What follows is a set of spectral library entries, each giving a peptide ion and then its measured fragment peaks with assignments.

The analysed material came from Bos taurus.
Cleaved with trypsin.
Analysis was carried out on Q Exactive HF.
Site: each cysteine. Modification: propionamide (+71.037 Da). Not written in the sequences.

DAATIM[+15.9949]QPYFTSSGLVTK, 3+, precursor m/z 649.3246
[
1200.6448  293
1199.6211  555 y11
1071.4863  788
1069.5131  435
1019.1161  205
1004.4578  251
970.5146  221
939.5033  670 y9
908.4216  605
906.4622  406
837.4510  250
794.3738  456
792.4396  766 y8
704.3834  326
691.3966  500 y7
679.3516  265
674.3677  280 y7-17
580.2812  629
545.8442  186
532.2231  579
531.7209  561
454.2310  266 b5-18
347.2242  289 y3
341.1451  296 b4-18
276.1010  467
274.1186  350
258.1098  316 b3
248.1601  327 y2
233.1283  421
227.1747  684
221.1265  196
212.9801  268
212.9595  464
207.1121  718
201.1227  340
200.1393  463
199.1800  795
191.0639  199
187.0709  823 b2
159.0760  699 a2
147.1130  314 y1
136.0758  999 imm. Y
]
P(correct): 99%

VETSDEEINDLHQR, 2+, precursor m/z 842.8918
[
1456.6536  553 y12
1356.6376  315
1355.5944  354 y11
1153.5569  320 y9
895.4725  501 y7
782.3858  999 y6
729.3360  240
678.3143  267 y11(2+)
553.3138  500 y4
440.2379  531 y3
410.2355  234
303.5690  307
303.1763  390 y2
292.0122  274
252.4635  231
248.8935  215
229.1180  872 b2
212.9596  866
206.2237  239
201.1233  521 a2
]
P(correct): 99%

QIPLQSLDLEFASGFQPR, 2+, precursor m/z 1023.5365
[
1804.9291  964 y16
1594.7794  362 y14
1577.7681  161 y14-17
1518.6603  120
1517.6790  212
1466.7245  999 y13
1453.6801  261
1379.6978  352 y12
1375.7429  141
1370.6443  649
1369.6318  278
1313.6233  140
1266.6130  918 y11
1212.5636  357
1211.5623  214
1180.0980  302
1179.5920  131
1151.5857  647 y10
1141.5410  178
1140.5372  110
1058.0337  139
1038.5000  627 y9
1014.5292  413 precursor-18(2+)
1012.4899  186
1011.4846  165
1002.5144  168
964.9949  641
964.4987  289
909.4538  749 y8
902.9636  328 y16(2+)
896.4708  277
894.4562  201 y16-17(2+)
887.4974  714
762.3884  444 y7
749.3945  133
691.3489  464 y6
654.3441  376 PLQSLD internal
636.3381  131
604.3281  343
563.3281  342
521.3097  135
435.2684  133
431.1948  185
426.2341  207 PLQS internal
415.1565  145
408.2245  197
400.2286  204 y3
392.1443  137
378.1276  249
339.2031  954 b3
272.1719  413 y2
263.1037  232
242.1498  321 b2
227.0662  221
224.1400  205 b2-18
217.1342  111
214.1552  896 a2
211.1448  252 IP internal
197.1287  307
196.1442  273
186.0877  178
183.1490  337 IP-28 internal
175.1193  273 y1
169.1338  133
]
P(correct): 99%